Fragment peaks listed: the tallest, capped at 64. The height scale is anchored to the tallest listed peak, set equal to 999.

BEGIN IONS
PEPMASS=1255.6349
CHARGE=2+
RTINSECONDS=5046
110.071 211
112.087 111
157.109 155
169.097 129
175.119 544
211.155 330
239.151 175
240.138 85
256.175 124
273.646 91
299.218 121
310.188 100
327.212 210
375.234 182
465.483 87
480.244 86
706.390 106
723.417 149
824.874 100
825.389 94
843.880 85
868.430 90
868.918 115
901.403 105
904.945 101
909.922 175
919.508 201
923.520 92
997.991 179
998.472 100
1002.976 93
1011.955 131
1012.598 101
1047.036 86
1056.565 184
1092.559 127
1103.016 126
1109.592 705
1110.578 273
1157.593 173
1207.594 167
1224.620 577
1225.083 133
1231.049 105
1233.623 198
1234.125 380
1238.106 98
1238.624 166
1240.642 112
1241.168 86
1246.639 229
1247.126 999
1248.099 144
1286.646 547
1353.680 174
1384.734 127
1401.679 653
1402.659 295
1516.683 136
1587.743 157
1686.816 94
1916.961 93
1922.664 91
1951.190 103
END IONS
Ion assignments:
| m/z | ion |
|---|---|
| 1247.126 | p-NH3²⁺ |
| 1109.592 | b11 |
| 1401.679 | y12 |
| 1224.620 | b12 |
| 1286.646 | y11 |
| 175.119 | y1 |
| 1246.639 | p-H2O²⁺ |
| 110.071 | immonium H |
| 327.212 | b3 |
| 919.508 | y8 |
| 1056.565 | y9 |
| 375.234 | y3 |
| 909.922 | b18-H2O²⁺ |
| 239.151 | b2-NH3 |
| 1353.680 | b13 |
| 1157.593 | y10 |
| 1207.594 | b12-NH3 |
| 1587.743 | y14 |
| 157.109 | y1-H2O |
| 723.417 | b7 |
| 1516.683 | y13 |
| 169.097 | internal AP |
| 1092.559 | b11-NH3 |
| 1103.016 | b21-H2O²⁺ |
| 256.175 | b2 |
| 299.218 | a3 |
| 112.087 | immonium R-NH3 |
| 706.390 | b7-NH3 |
| 310.188 | b3-NH3 |
| 1686.816 | y15 |
| 1002.976 | b19-H2O²⁺ |
| 923.520 | b9 |
| 868.430 | b17²⁺ |
ID: RVAPAVETVADDETHGSTWISLR (99%)
Elemental formula: C108H172N32O37
Error: -0.3 ppm
Matched intensity: 65%
Bond coverage: 14 of 22
Source protein: NUDIX domain-containing protein (JK351_12485, A0A8T5C3S2)
Protein positions: 128-150
Protein's organism: Haloferax volcanii
Residues the ladder does not order: R1-V2, P4-E7, G16-S17, T18-I20, S21-L22

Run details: The sample is from Haloferax volcanii. Nickel-chelating Sepharose affinity eluates dialyzed, trypsin digested, C18 desalted; nanoLC on 50 cm C18 column, Orbitrap Velos Pro, data-dependent CID or HCD MS/MS; Proteome Discoverer SEQUEST search. Conditions of this sample: material: cytoplasmic extract, nickel affinity eluate; extract: His6-tag co-affinity isolation, tryptic digest. Cleaved with trypsin. The spectra come from LTQ Orbitrap Velos, and fragmentation was by HCD.